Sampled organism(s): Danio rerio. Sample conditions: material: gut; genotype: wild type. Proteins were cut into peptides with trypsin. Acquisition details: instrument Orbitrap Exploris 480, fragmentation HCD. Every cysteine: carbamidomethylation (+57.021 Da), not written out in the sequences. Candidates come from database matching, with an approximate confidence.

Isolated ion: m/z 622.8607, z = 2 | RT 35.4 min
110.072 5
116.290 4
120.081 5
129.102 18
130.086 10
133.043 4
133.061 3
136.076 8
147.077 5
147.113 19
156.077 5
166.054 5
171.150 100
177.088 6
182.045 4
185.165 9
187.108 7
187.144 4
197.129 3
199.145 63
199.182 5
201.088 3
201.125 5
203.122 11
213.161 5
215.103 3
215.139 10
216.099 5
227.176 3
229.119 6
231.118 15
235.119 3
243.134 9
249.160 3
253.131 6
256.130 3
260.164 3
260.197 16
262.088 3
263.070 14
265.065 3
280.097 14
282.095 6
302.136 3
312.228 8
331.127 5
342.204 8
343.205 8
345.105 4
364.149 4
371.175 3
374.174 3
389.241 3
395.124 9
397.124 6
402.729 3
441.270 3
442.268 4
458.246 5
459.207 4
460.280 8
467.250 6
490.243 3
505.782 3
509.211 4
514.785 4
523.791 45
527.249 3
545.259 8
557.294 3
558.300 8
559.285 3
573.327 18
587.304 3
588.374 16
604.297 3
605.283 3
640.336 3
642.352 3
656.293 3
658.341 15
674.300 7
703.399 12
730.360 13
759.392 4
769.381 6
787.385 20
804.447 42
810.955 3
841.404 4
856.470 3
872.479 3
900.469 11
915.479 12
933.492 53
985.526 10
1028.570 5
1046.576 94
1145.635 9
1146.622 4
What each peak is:
* 147.113 = y1+
* 260.197 = y2+
* 389.241 = y3+
* 460.280 = y4+
* 588.374 = y5+
* 703.399 = y6+
* 804.447 = y7+
* 402.729 = y7++
* 933.492 = y8+
* 467.250 = y8++
* 1046.576 = y9+
* 523.791 = y9++
* 1145.635 = y10+
* 573.327 = y10++
* 199.145 = b2+
* 312.228 = b3+
* 441.270 = b4+
* 856.470 = b8+
* 985.526 = b9+
* 129.102 = y1-H2O+
* 130.086 = y1-NH3+
* 442.268 = y4-H2O+
* 915.479 = y8-H2O+
* 458.246 = y8-H2O++
* 1028.570 = y9-H2O+
* 514.785 = y9-H2O++
* 171.150 = a2+
* 185.165 = int VL-CO
* 201.088 = int AE
* 213.161 = int VL
* 215.139 = int LE-CO
* 243.134 = int LE
* 342.204 = int VLE
* 459.207 = int LETD
First choice: VVLETDKAELK
P(correct): 99%
Molecular formula: C55H97N13O19; Precursor error: +3.6 ppm; Matched intensity: 64%; Source protein: Mitochondrial enolase superfamily member 1 (enosf1, F1Q510); Organism: Danio rerio; Stretches of unproven order: none